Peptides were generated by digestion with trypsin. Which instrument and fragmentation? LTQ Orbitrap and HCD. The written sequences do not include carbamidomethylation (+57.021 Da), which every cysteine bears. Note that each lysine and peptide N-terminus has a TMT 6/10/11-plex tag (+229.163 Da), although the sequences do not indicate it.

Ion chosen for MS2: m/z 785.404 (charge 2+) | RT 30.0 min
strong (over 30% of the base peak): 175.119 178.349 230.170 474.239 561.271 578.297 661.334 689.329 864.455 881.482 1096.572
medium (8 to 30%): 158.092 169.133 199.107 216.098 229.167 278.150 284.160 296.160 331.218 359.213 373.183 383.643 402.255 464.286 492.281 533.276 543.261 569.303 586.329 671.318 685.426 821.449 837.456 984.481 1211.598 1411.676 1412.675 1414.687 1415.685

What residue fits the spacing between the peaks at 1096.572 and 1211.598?
A residue mass of 115.027, that of aspartate (D), matches the observed gap of 115.026.

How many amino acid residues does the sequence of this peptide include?
12 residues long.

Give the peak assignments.
158.092 (y1-NH3), 175.119 (y1), 199.107 (PT internal), 216.098 (SQ internal), 230.170 (intact tag), 278.150 (PPT-H2O internal), 284.160 (PVS internal), 296.160 (PPT internal), 331.218 (a1), 359.213 (b1), 373.183 (y3-NH3), 474.239 (b2), 492.281 (PPTPV internal), 533.276 (a3), 543.261 (b3-H2O), 561.271 (b3), 569.303 (y5-NH3), 586.329 (y5), 661.334 (a4), 671.318 (b4-H2O), 689.329 (b4), 864.455 (y8-NH3), 881.482 (y8), 984.481 (b7), 1096.572 (y10), 1211.598 (y11)

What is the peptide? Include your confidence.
{"EDSQPPTPVSQR": "secure"}

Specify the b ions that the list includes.
b1, b2, b3, b4 and b7.

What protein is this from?
Zinc finger protein ubi-d4 (DPF2, Q92785, Homo sapiens), residues 242 to 253.